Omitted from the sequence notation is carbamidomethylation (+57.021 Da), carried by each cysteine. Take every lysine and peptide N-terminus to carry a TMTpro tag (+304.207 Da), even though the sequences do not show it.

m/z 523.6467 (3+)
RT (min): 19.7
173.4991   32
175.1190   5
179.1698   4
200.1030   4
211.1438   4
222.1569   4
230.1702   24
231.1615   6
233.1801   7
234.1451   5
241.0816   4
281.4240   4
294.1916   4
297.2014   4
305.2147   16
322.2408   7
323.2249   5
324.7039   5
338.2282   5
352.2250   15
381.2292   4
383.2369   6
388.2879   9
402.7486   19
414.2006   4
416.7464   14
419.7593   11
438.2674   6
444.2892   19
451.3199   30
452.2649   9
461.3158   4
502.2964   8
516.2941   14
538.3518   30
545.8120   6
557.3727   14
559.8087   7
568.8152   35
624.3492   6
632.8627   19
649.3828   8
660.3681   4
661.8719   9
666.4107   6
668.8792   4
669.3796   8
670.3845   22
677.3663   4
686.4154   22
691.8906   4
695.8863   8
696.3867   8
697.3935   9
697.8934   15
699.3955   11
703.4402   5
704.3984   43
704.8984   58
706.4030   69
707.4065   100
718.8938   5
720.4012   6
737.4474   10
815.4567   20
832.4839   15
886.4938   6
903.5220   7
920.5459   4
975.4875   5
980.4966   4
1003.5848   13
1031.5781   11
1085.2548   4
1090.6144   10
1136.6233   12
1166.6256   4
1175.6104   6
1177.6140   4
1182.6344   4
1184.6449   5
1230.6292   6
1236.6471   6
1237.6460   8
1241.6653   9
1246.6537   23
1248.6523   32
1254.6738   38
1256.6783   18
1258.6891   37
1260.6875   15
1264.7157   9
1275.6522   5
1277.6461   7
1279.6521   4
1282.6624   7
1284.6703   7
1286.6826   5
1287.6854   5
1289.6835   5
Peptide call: RLEEAQSK
Probability: 99%
Mods: only the fixed ones; Elemental formula: C55[13C]14H119N15[15N]4O21; Theoretical neutral mass: 1567.9179 Da; Error: +0.2 ppm; Intensity explained: 24%; Bonds covered: 6 of 7; Protein match: 1-phosphatidylinositol 4,5-bisphosphate phosphodiesterase beta-1 (Plcb1, P10687); Location: 1112-1119; Order taken from the database: L2-E3
Assignments:
231.1615	b1^2+
305.2147	intact tag
324.7039	y3-H2O^2+
352.2250	b3^2+
416.7464	b4^2+
451.3199	y1
452.2649	b5^2+
461.3158	b1
516.2941	b6^2+
538.3518	y2
545.8120	y7-H2O^2+
557.3727	b2-NH3
559.8087	b7^2+
649.3828	y3-NH3
666.4107	y3
686.4154	b3-NH3
703.4402	b3
737.4474	y4
815.4567	b4-NH3
832.4839	b4
886.4938	b5-NH3
903.5220	b5
1003.5848	a6
1031.5781	b6
1090.6144	y7-H2O

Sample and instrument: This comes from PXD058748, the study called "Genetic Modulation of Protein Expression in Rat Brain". This sample is of Rattus norvegicus origin. Conditions of this sample: material: whole brain. Proteolytic enzyme: trypsin. The spectra come from Orbitrap Fusion, and fragmentation was by HCD.